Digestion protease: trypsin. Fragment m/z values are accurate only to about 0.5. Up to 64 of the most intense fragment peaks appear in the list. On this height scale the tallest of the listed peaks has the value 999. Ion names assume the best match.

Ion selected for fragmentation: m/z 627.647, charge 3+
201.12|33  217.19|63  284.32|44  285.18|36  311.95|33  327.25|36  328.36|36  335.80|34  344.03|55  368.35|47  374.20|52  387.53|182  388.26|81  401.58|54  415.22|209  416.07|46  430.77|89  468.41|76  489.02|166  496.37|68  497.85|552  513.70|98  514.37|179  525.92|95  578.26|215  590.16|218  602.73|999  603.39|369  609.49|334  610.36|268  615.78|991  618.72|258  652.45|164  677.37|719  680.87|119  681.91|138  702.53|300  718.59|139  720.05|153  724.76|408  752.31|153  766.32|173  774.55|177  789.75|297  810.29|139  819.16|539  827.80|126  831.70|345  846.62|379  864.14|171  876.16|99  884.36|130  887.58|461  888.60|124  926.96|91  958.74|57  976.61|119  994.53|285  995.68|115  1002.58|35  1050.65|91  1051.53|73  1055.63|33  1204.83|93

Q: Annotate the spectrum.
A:
y2 284.32
y3 415.22
y4 514.37
y6 702.53
y7 831.70
y8 994.53
y8^2+ 497.85
y10 1204.83
y10^2+ 602.73
y11^2+ 652.45
y14^2+ 819.16
b3 374.20
b5 578.26
b6 677.37
b7 774.55
b8 887.58
b9 1050.65
b9^2+ 525.92
b15^2+ 864.14
y4-H2O 496.37
y8-H2O^2+ 489.02
a2 217.19
y3 M+1 416.07
b8 M+1 888.60
y8 M+1 995.68
b9 M+1 1051.53

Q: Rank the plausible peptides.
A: MLEGFVPIYESTVMEK[+8.0142] - 99%

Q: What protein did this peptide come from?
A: Glutamyl-tRNA(Gln) amidotransferase subunit A (gatA, A6QIC8), residues 95 to 110.

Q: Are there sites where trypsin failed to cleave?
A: Missed cleavages: none.

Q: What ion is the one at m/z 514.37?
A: The annotation at m/z 514.37 is y4, which stands for the last 4 residues (VMEK), charge 1+.

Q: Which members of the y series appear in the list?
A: y2, y3, y4, y6, y7, y8, y10, y11 and y14.